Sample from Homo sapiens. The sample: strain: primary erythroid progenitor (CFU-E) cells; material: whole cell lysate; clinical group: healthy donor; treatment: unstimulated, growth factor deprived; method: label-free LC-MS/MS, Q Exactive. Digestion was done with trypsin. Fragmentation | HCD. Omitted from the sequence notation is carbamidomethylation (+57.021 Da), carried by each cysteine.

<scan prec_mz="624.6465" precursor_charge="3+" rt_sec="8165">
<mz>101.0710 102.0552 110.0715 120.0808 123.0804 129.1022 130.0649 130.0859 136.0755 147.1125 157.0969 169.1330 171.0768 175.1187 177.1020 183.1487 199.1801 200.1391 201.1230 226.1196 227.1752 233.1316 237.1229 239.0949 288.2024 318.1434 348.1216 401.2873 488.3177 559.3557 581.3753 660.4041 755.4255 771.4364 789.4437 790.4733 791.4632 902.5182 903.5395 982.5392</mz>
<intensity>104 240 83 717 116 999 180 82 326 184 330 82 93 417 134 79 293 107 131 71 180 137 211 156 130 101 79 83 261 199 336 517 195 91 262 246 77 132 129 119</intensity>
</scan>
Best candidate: GVSTFM(+15.99)AEMLETASILR
Reliability: 0.55
Other contenders: GVSTFMAEM(+15.99)LETASILR (confidence 0.45)
From protein: DNA mismatch repair protein Msh2 (MSH2, P43246); Location: 721-737; Protein's organism: Homo sapiens; Measured neutral mass: 1870.918 Da
Peaks accounted for, taking the likeliest candidate: 129.1022 [a2], 120.0808 [immonium F], 660.4041 [y6], 175.1187 [y1], 157.0969 [b2], 199.1801 [internal IL-CO], 789.4437 [y7], 488.3177 [y4], 102.0552 [immonium E], 559.3557 [y5], 227.1752 [internal IL], 201.1230 [internal SI], 288.2024 [y2], 771.4364 [y7-H2O], 401.2873 [y3], 348.1216 [internal M(+15.99)AE], 226.1196 [b3-H2O]